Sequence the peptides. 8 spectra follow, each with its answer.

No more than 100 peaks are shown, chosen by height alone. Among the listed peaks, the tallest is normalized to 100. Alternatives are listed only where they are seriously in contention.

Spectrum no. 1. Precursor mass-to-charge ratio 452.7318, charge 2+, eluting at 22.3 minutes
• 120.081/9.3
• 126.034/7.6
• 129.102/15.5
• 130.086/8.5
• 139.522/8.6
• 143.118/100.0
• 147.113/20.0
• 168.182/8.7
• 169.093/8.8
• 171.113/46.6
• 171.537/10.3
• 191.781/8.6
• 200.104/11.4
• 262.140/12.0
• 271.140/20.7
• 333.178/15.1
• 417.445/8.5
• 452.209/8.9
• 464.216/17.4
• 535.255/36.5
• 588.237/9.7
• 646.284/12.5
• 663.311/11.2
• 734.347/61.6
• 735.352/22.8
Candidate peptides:
- AVAQAMADK	0.99
Error: +0.7 ppm
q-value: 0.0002
Organism: Trichoplusia ni
Precursor neutral mass: 903.449 Da
Fragment annotation:
* 147.113 = y1
* 262.140 = y2
* 333.178 = y3
* 464.216 = y4
* 535.255 = y5
* 663.311 = y6
* 734.347 = y7
* 171.113 = b2
* 129.102 = y1-H2O
* 130.086 = y1-NH3
* 646.284 = y6-NH3
* 143.118 = a2
* 200.104 = int(AQ)
* 271.140 = int(AQA)
* 735.352 = y7 isotope

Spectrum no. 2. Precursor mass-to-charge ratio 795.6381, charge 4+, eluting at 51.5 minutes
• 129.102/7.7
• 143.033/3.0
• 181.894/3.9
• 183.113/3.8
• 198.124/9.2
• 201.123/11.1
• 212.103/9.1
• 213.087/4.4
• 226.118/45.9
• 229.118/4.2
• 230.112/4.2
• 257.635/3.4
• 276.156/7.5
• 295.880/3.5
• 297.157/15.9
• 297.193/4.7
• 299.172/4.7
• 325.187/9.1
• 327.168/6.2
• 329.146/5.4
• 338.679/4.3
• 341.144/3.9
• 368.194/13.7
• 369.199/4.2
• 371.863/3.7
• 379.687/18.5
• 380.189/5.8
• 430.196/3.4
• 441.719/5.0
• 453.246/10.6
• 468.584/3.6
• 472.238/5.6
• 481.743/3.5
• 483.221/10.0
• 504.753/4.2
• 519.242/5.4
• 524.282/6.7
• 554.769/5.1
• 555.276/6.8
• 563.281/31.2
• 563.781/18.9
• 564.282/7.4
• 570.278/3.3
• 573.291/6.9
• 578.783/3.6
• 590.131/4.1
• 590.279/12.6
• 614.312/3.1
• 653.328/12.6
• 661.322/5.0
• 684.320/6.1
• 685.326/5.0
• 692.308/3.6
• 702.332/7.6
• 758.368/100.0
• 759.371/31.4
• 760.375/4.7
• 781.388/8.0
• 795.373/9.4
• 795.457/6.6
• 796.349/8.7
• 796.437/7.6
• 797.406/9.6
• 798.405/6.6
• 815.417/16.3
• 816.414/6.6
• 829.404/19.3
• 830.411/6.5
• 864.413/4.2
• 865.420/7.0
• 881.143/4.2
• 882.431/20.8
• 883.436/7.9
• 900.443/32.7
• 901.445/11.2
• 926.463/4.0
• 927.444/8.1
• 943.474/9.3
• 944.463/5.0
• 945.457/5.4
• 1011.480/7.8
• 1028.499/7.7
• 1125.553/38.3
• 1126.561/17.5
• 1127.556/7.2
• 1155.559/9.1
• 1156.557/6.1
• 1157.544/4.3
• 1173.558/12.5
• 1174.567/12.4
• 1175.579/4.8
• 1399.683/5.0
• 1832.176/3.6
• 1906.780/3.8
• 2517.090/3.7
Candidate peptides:
- EVTKDEIQTEPQVQAEQTPQAAPAAQDEK	0.99
Error: -1.0 ppm
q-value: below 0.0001
Organism: Trichoplusia ni
Precursor neutral mass: 3178.523 Da
Fragment annotation:
* 276.156 = y2
* 519.242 = y4
* 590.279 = y5
* 661.322 = y6
* 758.368 = y7
* 379.687 = y7 2+
* 829.404 = y8
* 900.443 = y9
* 1028.499 = y10
* 1125.553 = y11
* 563.281 = y11 2+
* 229.118 = b2
* 573.291 = b5
* 702.332 = b6
* 815.417 = b7
* 943.474 = b8
* 472.238 = b8 2+
* 1173.558 = b10
* 129.102 = y1-H2O
* 882.431 = y9-H2O
* 441.719 = y9-H2O 2+
* 1011.480 = y10-NH3
* 554.769 = y11-NH3 2+
* 555.276 = b5-H2O
* 684.320 = b6-H2O
* 797.406 = b7-H2O
* 1155.559 = b10-H2O
* 201.123 = a2
* 198.124 = int(PQ-CO)
* 212.103 = int(QT-H2O)
* 226.118 = int(PQ)
* 230.112 = int(QT)
* 297.157 = int(PQA)
* 299.172 = int(VQA)
* 325.187 = int(PQV)
* 327.168 = int(QTP)
* 329.146 = int(QAE)
* 368.194 = int(PQAA)
* 430.196 = int(AEQT)
* 453.246 = int(PQVQ)
* 483.221 = int(PAAQD)
* 524.282 = int(PQVQA)
* 653.328 = int(PQVQAE)
* 369.199 = int(PQAA) isotope
* 380.189 = y7 2+ isotope
* 563.781 = y11 2+ isotope
* 564.282 = y11 2+ 2nd isotope
* 685.326 = b6-H2O isotope
* 759.371 = y7 isotope
* 760.375 = y7 2nd isotope
* 798.405 = b7-H2O isotope
* 816.414 = b7 isotope
* 830.411 = y8 isotope
* 883.436 = y9-H2O isotope
* 901.445 = y9 isotope
* 1126.561 = y11 isotope
* 1127.556 = y11 2nd isotope
* 1156.557 = b10-H2O isotope
* 1174.567 = b10 isotope
* 1175.579 = b10 2nd isotope

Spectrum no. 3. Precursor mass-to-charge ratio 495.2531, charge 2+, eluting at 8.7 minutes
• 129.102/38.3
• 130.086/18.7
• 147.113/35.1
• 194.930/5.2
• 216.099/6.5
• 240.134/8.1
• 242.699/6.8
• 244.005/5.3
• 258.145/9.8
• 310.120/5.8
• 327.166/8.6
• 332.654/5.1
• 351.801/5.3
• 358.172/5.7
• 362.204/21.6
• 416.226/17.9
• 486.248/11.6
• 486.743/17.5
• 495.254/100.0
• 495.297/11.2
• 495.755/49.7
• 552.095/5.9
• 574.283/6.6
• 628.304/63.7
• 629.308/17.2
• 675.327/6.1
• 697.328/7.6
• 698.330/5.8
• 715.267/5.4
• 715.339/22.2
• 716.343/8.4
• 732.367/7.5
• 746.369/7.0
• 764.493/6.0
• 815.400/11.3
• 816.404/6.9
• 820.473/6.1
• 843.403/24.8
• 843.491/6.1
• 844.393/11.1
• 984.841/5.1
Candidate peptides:
- SRATPDSQK	0.99
Error: -2.1 ppm
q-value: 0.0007
Organism: Trichoplusia ni
Precursor neutral mass: 988.492 Da
Fragment annotation:
* 147.113 = y1
* 362.204 = y3
* 574.283 = y5
* 675.327 = y6
* 746.369 = y7
* 416.226 = b4
* 628.304 = b6
* 715.339 = b7
* 358.172 = b7 2+
* 843.403 = b8
* 129.102 = y1-H2O
* 130.086 = y1-NH3
* 258.145 = y2-NH3
* 697.328 = b7-H2O
* 815.400 = a8
* 486.248 = precursor-H2O 2+
* 486.743 = precursor-NH3 2+
* 495.254 = precursor 2+
* 216.099 = int(SQ)
* 495.755 = precursor 2+ isotope
* 629.308 = b6 isotope
* 698.330 = b7-H2O isotope
* 716.343 = b7 isotope
* 816.404 = a8 isotope

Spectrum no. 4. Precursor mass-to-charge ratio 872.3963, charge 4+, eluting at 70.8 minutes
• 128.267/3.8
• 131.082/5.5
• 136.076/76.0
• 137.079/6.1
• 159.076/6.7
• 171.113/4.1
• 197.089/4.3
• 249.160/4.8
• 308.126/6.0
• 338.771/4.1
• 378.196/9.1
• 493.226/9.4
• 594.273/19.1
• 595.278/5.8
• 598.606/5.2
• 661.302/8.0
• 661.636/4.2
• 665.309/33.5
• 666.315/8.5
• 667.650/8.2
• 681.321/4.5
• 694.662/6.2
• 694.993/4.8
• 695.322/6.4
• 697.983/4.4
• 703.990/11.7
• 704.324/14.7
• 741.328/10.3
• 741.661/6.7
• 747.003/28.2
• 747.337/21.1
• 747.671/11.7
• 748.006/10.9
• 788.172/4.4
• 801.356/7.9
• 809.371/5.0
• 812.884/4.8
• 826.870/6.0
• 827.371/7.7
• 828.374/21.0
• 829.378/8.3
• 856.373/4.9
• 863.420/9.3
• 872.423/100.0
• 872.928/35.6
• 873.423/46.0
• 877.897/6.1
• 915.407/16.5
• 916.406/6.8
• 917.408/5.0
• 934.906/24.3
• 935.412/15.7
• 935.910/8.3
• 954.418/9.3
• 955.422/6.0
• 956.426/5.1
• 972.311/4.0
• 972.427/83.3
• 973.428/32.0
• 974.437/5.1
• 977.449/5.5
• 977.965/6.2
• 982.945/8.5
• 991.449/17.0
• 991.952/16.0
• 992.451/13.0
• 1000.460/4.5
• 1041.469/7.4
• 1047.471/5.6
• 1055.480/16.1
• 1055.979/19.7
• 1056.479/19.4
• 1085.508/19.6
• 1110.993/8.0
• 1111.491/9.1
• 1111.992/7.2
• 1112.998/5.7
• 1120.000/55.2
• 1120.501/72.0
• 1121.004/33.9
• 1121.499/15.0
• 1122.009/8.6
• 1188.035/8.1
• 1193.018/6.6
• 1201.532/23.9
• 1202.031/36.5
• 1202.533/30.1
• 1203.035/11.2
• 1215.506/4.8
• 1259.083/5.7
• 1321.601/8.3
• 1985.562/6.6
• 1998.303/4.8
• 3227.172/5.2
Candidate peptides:
- ASGNYC(cam)VRINNHEHTDLQEYIGSYATDSSGK	0.90
Error: +0.5 ppm
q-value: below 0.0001
Organism: Trichoplusia ni
Precursor neutral mass: 3485.556 Da
Fragment annotation:
* 378.196 = y4
* 493.226 = y5
* 594.273 = y6
* 665.309 = y7
* 828.374 = y8
* 915.407 = y9
* 972.427 = y10
* 1085.508 = y11
* 159.076 = b2
* 826.870 = b14 2+
* 934.906 = b16 2+
* 991.449 = b17 2+
* 661.302 = b17 3+
* 1055.480 = b18 2+
* 703.990 = b18 3+
* 1120.000 = b19 2+
* 747.003 = b19 3+
* 1201.532 = b20 2+
* 801.356 = b20 3+
* 954.418 = y10-H2O
* 977.449 = y18-H2O 2+
* 982.945 = b17-NH3 2+
* 1110.993 = b19-H2O 2+
* 1193.018 = b20-NH3 2+
* 131.082 = a2
* 171.113 = int(IG)
* 308.126 = int(GSY)
* 136.076 = imm. Y
* 137.079 = imm. Y isotope
* 595.278 = y6 isotope
* 661.636 = b17 3+ isotope
* 666.315 = y7 isotope
* 704.324 = b18 3+ isotope
* 747.337 = b19 3+ isotope
* 747.671 = b19 3+ 2nd isotope
* 748.006 = b19 3+ 3rd isotope
* 827.371 = b14 2+ isotope
* 829.378 = y8 isotope
* 916.406 = y9 isotope
* 917.408 = y9 2nd isotope
* 935.412 = b16 2+ isotope
* 935.910 = b16 2+ 2nd isotope
* 955.422 = y10-H2O isotope
* 956.426 = y10-H2O 2nd isotope
* 973.428 = y10 isotope
* 974.437 = y10 2nd isotope
* 991.952 = b17 2+ isotope
* 992.451 = b17 2+ 2nd isotope
* 1055.979 = b18 2+ isotope
* 1056.479 = b18 2+ 2nd isotope
* 1111.491 = b19-H2O 2+ isotope
* 1111.992 = b19-H2O 2+ 2nd isotope
* 1120.501 = b19 2+ isotope
* 1121.004 = b19 2+ 2nd isotope
* 1121.499 = b19 2+ 3rd isotope
* 1202.031 = b20 2+ isotope
* 1202.533 = b20 2+ 2nd isotope
* 1203.035 = b20 2+ 3rd isotope

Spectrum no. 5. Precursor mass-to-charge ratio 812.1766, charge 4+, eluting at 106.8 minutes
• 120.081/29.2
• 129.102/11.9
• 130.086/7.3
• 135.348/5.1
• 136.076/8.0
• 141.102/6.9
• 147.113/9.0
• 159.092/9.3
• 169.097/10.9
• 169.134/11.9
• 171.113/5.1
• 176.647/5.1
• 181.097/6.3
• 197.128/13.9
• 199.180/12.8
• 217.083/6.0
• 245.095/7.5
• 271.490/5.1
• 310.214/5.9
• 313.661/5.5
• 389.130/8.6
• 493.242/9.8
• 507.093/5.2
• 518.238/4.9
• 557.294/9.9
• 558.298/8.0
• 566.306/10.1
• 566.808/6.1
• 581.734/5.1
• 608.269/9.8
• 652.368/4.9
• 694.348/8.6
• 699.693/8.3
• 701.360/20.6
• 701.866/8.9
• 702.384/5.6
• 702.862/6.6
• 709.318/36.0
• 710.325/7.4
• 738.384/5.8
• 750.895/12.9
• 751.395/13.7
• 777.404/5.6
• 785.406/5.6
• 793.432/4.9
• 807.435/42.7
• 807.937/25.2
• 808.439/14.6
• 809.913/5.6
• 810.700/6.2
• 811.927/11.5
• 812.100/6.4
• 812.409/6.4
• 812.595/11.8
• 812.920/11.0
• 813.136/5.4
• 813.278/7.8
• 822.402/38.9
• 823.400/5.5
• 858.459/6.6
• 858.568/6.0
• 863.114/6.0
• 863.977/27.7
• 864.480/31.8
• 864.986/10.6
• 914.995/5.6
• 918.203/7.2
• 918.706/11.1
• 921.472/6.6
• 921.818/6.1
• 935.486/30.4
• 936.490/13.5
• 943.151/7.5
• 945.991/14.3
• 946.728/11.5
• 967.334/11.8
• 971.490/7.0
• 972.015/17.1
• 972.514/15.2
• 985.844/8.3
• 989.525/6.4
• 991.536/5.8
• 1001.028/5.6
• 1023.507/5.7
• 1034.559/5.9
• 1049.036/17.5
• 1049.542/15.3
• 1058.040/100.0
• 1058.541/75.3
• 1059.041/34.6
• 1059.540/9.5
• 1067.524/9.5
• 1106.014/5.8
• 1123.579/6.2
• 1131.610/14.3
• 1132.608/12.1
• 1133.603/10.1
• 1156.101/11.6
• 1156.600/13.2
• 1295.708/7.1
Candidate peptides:
- EFRGIGIRIEDDVLITDGDPVILTDSC(cam)VK	0.90
Error: +3.8 ppm
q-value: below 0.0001
Organism: Trichoplusia ni
Precursor neutral mass: 3244.677 Da
Fragment annotation:
* 147.113 = y1
* 493.242 = y4
* 608.269 = y5
* 709.318 = y6
* 822.402 = y7
* 935.486 = y8
* 1034.559 = y9
* 1131.610 = y10
* 566.306 = y10 2+
* 701.360 = b12 2+
* 750.895 = b13 2+
* 807.435 = b14 2+
* 863.977 = b15 2+
* 972.015 = b17 2+
* 1058.040 = b19 2+
* 1156.101 = b21 2+
* 129.102 = y1-H2O
* 130.086 = y1-NH3
* 971.490 = y18-H2O 2+
* 1049.036 = b19-H2O 2+
* 169.134 = int(PV-CO)
* 171.113 = int(GI)
* 197.128 = int(PV)
* 217.083 = int(TD)
* 310.214 = int(PVI)
* 389.130 = int(TDGD)
* 120.081 = imm. F
* 566.808 = y10 2+ isotope
* 701.866 = b12 2+ isotope
* 710.325 = y6 isotope
* 751.395 = b13 2+ isotope
* 807.937 = b14 2+ isotope
* 808.439 = b14 2+ 2nd isotope
* 823.400 = y7 isotope
* 864.480 = b15 2+ isotope
* 864.986 = b15 2+ 2nd isotope
* 936.490 = y8 isotope
* 972.514 = b17 2+ isotope
* 1049.542 = b19-H2O 2+ isotope
* 1058.541 = b19 2+ isotope
* 1059.041 = b19 2+ 2nd isotope
* 1059.540 = b19 2+ 3rd isotope
* 1132.608 = y10 isotope
* 1133.603 = y10 2nd isotope
* 1156.600 = b21 2+ isotope

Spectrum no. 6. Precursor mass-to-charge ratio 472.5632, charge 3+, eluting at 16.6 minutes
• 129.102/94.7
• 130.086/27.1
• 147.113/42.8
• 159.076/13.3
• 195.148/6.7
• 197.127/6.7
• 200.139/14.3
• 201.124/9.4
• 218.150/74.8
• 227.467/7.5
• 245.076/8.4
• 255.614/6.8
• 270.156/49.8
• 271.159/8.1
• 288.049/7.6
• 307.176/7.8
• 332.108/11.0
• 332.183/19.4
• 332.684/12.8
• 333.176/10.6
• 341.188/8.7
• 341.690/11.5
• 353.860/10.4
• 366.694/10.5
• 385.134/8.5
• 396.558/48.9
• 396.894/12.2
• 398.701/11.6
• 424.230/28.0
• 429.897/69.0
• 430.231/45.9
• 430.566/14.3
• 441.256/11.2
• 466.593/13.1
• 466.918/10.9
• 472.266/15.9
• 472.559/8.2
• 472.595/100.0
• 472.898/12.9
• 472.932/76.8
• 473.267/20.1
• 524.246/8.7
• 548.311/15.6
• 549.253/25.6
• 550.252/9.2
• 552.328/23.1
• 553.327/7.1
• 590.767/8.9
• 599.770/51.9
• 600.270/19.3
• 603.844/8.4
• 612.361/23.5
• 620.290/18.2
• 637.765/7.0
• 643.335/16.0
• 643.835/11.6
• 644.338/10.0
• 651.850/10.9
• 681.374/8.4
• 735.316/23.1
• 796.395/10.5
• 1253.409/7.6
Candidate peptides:
- (ac)-ARPGKEDASEDAK	0.99
Error: -0.8 ppm
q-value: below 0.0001
Organism: Trichoplusia ni
Precursor neutral mass: 1414.668 Da
Fragment annotation:
* 147.113 = y1
* 218.150 = y2
* 333.176 = y3
* 549.253 = y5
* 620.290 = y6
* 735.316 = y7
* 270.156 = b2
* 424.230 = b4
* 552.328 = b5
* 681.374 = b6
* 341.188 = b6 2+
* 796.395 = b7
* 398.701 = b7 2+
* 599.770 = b11 2+
* 129.102 = y1-H2O
* 130.086 = y1-NH3
* 200.139 = y2-H2O
* 201.124 = y2-NH3
* 332.183 = b6-H2O 2+
* 590.767 = b11-H2O 2+
* 159.076 = int(AS)
* 245.076 = int(ED)
* 332.108 = int(SED)
* 271.159 = b2 isotope
* 332.684 = b6-H2O 2+ isotope
* 550.252 = y5 isotope
* 553.327 = b5 isotope
* 600.270 = b11 2+ isotope

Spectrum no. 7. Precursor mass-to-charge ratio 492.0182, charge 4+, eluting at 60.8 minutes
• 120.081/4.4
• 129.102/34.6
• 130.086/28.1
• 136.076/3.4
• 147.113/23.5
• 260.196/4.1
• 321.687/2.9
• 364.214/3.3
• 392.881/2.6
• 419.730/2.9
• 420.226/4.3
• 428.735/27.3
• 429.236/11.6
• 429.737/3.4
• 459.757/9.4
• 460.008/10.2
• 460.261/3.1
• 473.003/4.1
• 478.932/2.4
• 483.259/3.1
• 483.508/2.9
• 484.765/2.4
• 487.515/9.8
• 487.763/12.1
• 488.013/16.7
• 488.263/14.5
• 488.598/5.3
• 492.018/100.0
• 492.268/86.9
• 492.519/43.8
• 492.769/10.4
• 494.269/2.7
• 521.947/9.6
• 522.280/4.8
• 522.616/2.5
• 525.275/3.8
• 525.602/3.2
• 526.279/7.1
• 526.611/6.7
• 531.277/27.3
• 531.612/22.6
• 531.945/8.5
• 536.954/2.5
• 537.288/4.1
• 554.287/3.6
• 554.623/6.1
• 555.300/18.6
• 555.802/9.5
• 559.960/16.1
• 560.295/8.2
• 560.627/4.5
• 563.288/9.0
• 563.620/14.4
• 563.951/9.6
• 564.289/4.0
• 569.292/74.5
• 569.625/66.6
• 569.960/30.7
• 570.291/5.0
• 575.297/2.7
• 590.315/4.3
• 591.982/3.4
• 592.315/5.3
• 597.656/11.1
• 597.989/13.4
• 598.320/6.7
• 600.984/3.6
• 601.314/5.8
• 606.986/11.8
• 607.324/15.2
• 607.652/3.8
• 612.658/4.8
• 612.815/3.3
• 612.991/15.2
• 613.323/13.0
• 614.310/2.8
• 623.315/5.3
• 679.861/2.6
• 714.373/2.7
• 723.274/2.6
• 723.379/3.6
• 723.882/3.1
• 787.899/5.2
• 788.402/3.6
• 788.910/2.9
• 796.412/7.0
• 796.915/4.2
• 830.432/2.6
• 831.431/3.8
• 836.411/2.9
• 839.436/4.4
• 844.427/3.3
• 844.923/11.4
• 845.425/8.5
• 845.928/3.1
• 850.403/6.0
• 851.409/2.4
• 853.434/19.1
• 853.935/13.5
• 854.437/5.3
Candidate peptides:
- ESRIRVDYRSLSENLK	0.99
Error: -0.1 ppm
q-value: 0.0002
Organism: Trichoplusia ni
Precursor neutral mass: 1964.044 Da
Fragment annotation:
* 147.113 = y1
* 260.196 = y2
* 590.315 = y5
* 555.300 = y9 2+
* 612.815 = y10 2+
* 459.757 = y15 4+
* 321.687 = b5 2+
* 428.735 = b7 2+
* 488.263 = b12 3+
* 796.412 = b13 2+
* 531.277 = b13 3+
* 853.434 = b14 2+
* 569.292 = b14 3+
* 606.986 = b15 3+
* 129.102 = y1-H2O
* 130.086 = y1-NH3
* 839.436 = b7-NH3
* 419.730 = b7-H2O 2+
* 420.226 = b7-NH3 2+
* 623.315 = b10-NH3 2+
* 679.861 = b11-NH3 2+
* 723.379 = b12-NH3 2+
* 787.899 = b13-NH3 2+
* 844.427 = b14-H2O 2+
* 844.923 = b14-NH3 2+
* 487.515 = precursor-H2O 4+
* 487.763 = precursor-NH3 4+
* 492.018 = precursor 4+
* 136.076 = imm. Y
* 429.236 = b7 2+ isotope
* 429.737 = b7 2+ 2nd isotope
* 460.008 = y15 4+ isotope
* 460.261 = y15 4+ 2nd isotope
* 488.013 = precursor-NH3 4+ isotope
* 488.598 = b12 3+ isotope
* 492.268 = precursor 4+ isotope
* 492.519 = precursor 4+ 2nd isotope
* 492.769 = precursor 4+ 3rd isotope
* 531.612 = b13 3+ isotope
* 531.945 = b13 3+ 2nd isotope
* 555.802 = y9 2+ isotope
* 569.625 = b14 3+ isotope
* 569.960 = b14 3+ 2nd isotope
* 570.291 = b14 3+ 3rd isotope
* 607.324 = b15 3+ isotope
* 723.882 = b12-NH3 2+ isotope
* 788.402 = b13-NH3 2+ isotope
* 788.910 = b13-NH3 2+ 2nd isotope
* 796.915 = b13 2+ isotope
* 845.425 = b14-NH3 2+ isotope
* 845.928 = b14-NH3 2+ 2nd isotope
* 853.935 = b14 2+ isotope
* 854.437 = b14 2+ 2nd isotope

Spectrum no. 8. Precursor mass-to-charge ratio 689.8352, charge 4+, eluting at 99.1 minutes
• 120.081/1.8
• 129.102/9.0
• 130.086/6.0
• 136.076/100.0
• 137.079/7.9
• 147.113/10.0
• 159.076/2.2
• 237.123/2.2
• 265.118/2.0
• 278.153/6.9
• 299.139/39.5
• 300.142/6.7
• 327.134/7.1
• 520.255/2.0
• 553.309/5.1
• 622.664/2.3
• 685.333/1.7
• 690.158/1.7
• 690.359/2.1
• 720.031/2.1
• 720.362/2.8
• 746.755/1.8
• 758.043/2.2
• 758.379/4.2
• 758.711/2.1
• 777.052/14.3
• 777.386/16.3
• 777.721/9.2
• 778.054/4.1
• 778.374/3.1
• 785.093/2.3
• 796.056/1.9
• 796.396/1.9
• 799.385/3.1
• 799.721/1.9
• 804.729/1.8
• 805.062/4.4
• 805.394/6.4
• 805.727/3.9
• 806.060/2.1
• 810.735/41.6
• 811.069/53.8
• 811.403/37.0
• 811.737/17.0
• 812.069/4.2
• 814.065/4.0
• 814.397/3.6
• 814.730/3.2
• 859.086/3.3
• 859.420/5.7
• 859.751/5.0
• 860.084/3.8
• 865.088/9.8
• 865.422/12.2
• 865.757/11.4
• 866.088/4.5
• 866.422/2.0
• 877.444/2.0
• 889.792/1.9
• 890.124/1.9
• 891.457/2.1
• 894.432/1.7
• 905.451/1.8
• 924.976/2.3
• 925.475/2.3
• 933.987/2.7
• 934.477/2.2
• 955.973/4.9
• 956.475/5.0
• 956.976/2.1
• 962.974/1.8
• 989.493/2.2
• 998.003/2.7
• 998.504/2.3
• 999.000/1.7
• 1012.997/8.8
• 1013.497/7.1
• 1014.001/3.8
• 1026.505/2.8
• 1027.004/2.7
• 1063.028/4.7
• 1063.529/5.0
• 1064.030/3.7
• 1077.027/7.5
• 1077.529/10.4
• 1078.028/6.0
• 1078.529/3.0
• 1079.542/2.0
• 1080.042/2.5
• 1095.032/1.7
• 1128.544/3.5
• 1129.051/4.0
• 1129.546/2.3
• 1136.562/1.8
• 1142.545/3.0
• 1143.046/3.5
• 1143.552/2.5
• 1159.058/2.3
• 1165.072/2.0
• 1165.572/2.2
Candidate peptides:
- YYTGNYEAFVRTRMELLENQMK	0.99
Error: +0.7 ppm
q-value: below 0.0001
Organism: Trichoplusia ni
Precursor neutral mass: 2755.312 Da
Fragment annotation:
* 147.113 = y1
* 278.153 = y2
* 520.255 = y4
* 622.664 = y15 3+
* 998.003 = y16 2+
* 720.031 = y17 3+
* 1136.562 = y18 2+
* 758.043 = y18 3+
* 1165.072 = y19 2+
* 777.052 = y19 3+
* 810.735 = y20 3+
* 865.088 = y21 3+
* 327.134 = b2
* 129.102 = y1-H2O
* 130.086 = y1-NH3
* 924.976 = y15-NH3 2+
* 989.493 = y16-NH3 2+
* 299.139 = a2
* 685.333 = precursor-H2O 4+
* 159.076 = int(TG)
* 237.123 = int(YT-CO)
* 265.118 = int(YT)
* 120.081 = imm. F
* 136.076 = imm. Y
* 137.079 = imm. Y isotope
* 300.142 = a2 isotope
* 720.362 = y17 3+ isotope
* 758.379 = y18 3+ isotope
* 758.711 = y18 3+ 2nd isotope
* 777.386 = y19 3+ isotope
* 777.721 = y19 3+ 2nd isotope
* 778.054 = y19 3+ 3rd isotope
* 811.069 = y20 3+ isotope
* 811.403 = y20 3+ 2nd isotope
* 811.737 = y20 3+ 3rd isotope
* 865.422 = y21 3+ isotope
* 865.757 = y21 3+ 2nd isotope
* 866.088 = y21 3+ 3rd isotope
* 925.475 = y15-NH3 2+ isotope
* 998.504 = y16 2+ isotope
* 999.000 = y16 2+ 2nd isotope
* 1165.572 = y19 2+ isotope

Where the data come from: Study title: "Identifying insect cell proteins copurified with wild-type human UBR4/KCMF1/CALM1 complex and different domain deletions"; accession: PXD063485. The sample comes from Trichoplusia ni. Conditions of this sample: strain: High Five cells; material: purified recombinant human UBR4/KCMF1/CALM1 complex with copurified insect proteins; extract: HisTrap affinity and size-exclusion purification. The protein sample was treated with trypsin for digestion. Precursors were fragmented using HCD; instrument: Orbitrap Exploris 480.